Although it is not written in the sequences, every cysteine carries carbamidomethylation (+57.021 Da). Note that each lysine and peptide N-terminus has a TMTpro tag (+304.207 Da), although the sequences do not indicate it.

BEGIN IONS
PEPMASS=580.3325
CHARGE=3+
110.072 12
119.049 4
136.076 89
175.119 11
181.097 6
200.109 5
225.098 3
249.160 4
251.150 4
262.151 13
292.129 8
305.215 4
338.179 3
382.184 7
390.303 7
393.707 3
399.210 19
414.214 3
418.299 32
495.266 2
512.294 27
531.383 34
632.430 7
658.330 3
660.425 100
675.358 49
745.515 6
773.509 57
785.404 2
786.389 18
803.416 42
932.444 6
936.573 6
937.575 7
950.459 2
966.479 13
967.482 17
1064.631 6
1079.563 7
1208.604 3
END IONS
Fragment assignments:
* 175.12 = y1 +R
* 262.15 = y2 +S
* 399.21 = y3 +H
* 200.11 = y3^2
* 512.29 = y4 +L
* 675.36 = y5 +Y
* 338.18 = y5^2
* 803.42 = y6 +Q
* 966.48 = y7 +Y
* 1079.56 = y8 +L
* 1208.60 = y9 +E
* 418.30 = b1 +L
* 531.38 = b2 +L
* 660.43 = b3 +E
* 773.51 = b4 +L
* 936.57 = b5 +Y
* 1064.63 = b6 +Q
* 382.18 = y3-17
* 495.27 = y4-17
* 658.33 = y5-17
* 785.40 = y6-18
* 786.39 = y6-17
* 390.30 = a1
* 632.43 = a3
* 745.52 = a4
* 225.10 = internal-HS
* 251.15 = internal-LH
* 292.13 = internal-YQ
* 414.21 = internal-YLH
* 110.07 = immonium H
* 136.08 = immonium Y
* 305.22 = whole tag
* 937.58 = b5 isotope
Suggested sequence: LLELYQYLHSR (99%)
Modifications: only the fixed ones
Theoretical neutral mass: 1737.9738 Da
Precursor mass error: +1.0 ppm
Explained intensity: 94%
Bond coverage: 10 of 10
Observed mass: 1737.976 Da
Order taken from the database: none

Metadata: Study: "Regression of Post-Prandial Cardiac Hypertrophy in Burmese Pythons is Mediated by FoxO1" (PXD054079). Taxonomy: Python bivittatus. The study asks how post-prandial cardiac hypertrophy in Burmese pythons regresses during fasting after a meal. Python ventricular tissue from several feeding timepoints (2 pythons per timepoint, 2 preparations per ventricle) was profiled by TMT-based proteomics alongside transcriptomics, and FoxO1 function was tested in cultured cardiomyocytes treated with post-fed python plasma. Experimental condition: material: heart ventricle tissue; mixed: pooled feeding timepoints (TMT multiplex). Proteins were digested with trypsin. Data were collected on Q Exactive HF-X. Where isotope peaks gave a fragment's charge, it was converted to its singly charged m/z.